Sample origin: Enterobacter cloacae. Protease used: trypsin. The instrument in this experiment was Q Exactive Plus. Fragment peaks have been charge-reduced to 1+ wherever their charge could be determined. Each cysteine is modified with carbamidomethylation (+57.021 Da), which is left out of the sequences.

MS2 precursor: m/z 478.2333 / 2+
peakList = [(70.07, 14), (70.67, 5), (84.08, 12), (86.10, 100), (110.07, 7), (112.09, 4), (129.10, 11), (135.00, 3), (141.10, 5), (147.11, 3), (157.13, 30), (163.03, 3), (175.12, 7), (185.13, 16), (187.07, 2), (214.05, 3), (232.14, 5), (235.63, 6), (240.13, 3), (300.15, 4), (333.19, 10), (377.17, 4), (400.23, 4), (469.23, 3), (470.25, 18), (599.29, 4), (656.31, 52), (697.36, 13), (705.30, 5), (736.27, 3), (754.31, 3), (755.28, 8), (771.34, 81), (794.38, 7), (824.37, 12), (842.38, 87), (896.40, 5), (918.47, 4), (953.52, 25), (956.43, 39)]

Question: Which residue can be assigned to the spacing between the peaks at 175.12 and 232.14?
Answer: Gap of 57.02 observed, consistent with residue mass 57.02 for glycine (G).

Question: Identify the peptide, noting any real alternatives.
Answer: IAN(deam)GEHTGR (0.99)

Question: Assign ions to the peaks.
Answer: 86.10 [immonium L/I], 842.38 [y8], 771.34 [y7], 656.31 [y6], 157.13 [a2], 470.25 [y4], 185.13 [b2], 824.37 [y8-H2O], 333.19 [y3], 175.12 [y1], 110.07 [immonium H], 235.63 [y4²⁺], 232.14 [y2], 377.17 [y7-H2O²⁺], 300.15 [b3], 599.29 [y5], 112.09 [immonium R-NH3], 469.23 [p-H2O²⁺], 754.31 [y7-NH3], 187.07 [int AN(deam)]